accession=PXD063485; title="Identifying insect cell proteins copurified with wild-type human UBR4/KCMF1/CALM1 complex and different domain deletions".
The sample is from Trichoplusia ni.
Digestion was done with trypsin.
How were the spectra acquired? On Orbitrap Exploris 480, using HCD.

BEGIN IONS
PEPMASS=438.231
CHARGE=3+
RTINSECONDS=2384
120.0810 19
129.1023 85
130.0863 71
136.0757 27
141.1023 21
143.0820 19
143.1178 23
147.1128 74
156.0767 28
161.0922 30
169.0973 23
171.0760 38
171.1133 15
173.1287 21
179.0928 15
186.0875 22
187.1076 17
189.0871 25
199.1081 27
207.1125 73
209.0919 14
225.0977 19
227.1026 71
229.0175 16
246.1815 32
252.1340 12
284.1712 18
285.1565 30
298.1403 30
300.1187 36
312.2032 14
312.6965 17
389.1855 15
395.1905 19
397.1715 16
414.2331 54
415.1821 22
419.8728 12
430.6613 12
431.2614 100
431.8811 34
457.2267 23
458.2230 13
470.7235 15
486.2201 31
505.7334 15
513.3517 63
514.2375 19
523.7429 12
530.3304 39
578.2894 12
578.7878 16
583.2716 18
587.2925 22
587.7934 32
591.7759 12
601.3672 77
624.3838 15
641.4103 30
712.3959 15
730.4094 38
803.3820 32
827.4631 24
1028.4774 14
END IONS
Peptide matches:
1) STEPAPEAVGQVK (99%)
PTMs: none | Molecular formula: C56H93N15O21 | Intensity explained: 49% | Bonds covered: 9 of 12 | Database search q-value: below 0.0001 | Species: Trichoplusia ni | Stretches of unproven order: S1-T2, E3-P4, G10-Q11
Annotated peaks:
* 129.1023 = y1-H2O+
* 130.0863 = y1-NH3+
* 147.1128 = y1+
* 161.0922 = a2+
* 171.0760 = b2-H2O+
* 189.0871 = b2+
* 246.1815 = y2+
* 285.1565 = internal-VGQ
* 298.1403 = internal-EPA
* 300.1187 = b3-H2O+
* 395.1905 = internal-EPAP
* 397.1715 = b4-H2O+
* 414.2331 = y8++
* 415.1821 = b4+
* 431.2614 = y4+
* 458.2230 = a5+
* 486.2201 = b5+
* 530.3304 = y5+
* 583.2716 = b6+
* 601.3672 = y6+
* 712.3959 = y7-H2O+
* 730.4094 = y7+
* 827.4631 = y8+